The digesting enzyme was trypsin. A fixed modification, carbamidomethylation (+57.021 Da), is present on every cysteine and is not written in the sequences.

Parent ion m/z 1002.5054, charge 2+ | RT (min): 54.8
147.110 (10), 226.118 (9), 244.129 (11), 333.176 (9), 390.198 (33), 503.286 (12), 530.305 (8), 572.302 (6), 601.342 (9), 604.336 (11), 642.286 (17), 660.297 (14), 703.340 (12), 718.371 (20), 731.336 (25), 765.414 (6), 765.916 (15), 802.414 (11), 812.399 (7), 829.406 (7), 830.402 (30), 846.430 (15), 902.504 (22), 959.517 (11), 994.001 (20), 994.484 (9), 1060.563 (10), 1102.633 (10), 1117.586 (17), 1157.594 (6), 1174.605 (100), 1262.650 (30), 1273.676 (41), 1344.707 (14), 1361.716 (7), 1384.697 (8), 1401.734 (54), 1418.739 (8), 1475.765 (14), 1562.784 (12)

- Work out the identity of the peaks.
  - y1, 147.110
- DK internal, 244.129
- y3, 333.176
- y4, 390.198
- y5, 503.286
- y6, 604.336
- b6-H2O, 642.286
- b6, 660.297
- a7, 703.340
- y7, 718.371
- b7, 731.336
- y16^2, 765.414
- a8, 802.414
- b8-H2O, 812.399
- y8-NH3, 829.406
- b8, 830.402
- y8, 846.430
- y9, 959.517
- precursor-NH3^2, 994.001
- y10, 1060.563
- y11, 1117.586
- y12, 1174.605
- y13, 1273.676
- y14, 1344.707
- y15-NH3, 1384.697
- y15, 1401.734

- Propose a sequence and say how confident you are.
  [-17.0265]-QFTDKGAVGGTIQNTLGGEK
Match probability: 99%
Other contenders: -

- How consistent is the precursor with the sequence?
  The m/z calculates to 1002.5053, so the error is +0.1 ppm.

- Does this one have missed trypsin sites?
  Cleavage was missed after K5, for a total of 1.

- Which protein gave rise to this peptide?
  Uncharacterized protein (SMACR_04724, A0A8S8ZL00), residues 79 to 98.

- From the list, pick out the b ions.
  b6, b7 and b8.